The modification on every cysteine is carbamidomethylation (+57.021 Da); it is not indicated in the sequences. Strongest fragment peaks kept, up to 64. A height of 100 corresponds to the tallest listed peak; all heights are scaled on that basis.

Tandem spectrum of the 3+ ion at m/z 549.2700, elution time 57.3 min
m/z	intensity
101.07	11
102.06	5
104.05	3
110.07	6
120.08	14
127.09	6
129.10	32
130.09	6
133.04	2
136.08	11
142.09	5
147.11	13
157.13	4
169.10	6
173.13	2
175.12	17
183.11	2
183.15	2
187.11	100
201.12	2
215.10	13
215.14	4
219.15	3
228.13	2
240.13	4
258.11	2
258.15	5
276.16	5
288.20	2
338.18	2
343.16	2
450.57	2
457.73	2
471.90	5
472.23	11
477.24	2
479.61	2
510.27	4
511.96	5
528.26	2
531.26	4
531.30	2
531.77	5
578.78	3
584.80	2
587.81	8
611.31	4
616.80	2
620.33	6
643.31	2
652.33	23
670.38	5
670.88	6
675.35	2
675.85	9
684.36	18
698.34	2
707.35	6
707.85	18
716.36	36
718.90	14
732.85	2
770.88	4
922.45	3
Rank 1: DVQEIFRM[Oxidation]TPHEK
Confidence: 0.99
Modified residues: oxidation on M8; Precursor mass error: -2.9 ppm; Share of listed intensity explained: 69%; Neutral mass: 1644.788 Da; Residues whose order the peaks leave open: D1-V2, R7-M8, P10-H11
Assigned peaks: immonium Q at 101.07; immonium E at 102.06; immonium M at 104.05; immonium H at 110.07; immonium F at 120.08; y1-H2O at 129.10; y1-NH3 at 130.09; y1 at 147.11; a2 at 187.11; b2 at 215.10; int. VQ at 228.13; int. QE at 258.11; y2-H2O at 258.15; y2 at 276.16; b3 at 343.16; y7^2 at 457.73; y4 at 510.27; y8^2 at 531.26; y8^2 isotope at 531.77; y9^2 at 587.81; y5 at 611.31; y10-CH4SO^2 at 620.33; y10^2 at 652.33; y11-CH4SO^2 at 684.36; y11-H2O^2 at 707.35; y11-NH3^2 at 707.85; y11^2 at 716.36

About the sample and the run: The sample is from Homo sapiens. Conditions of this sample: strain: K562; material: nuclear fraction; extract: total protein; method: nanoLC-MS/MS Q Exactive Plus, data-dependent. The digestion used trypsin. For these spectra the fragmentation method was HCD.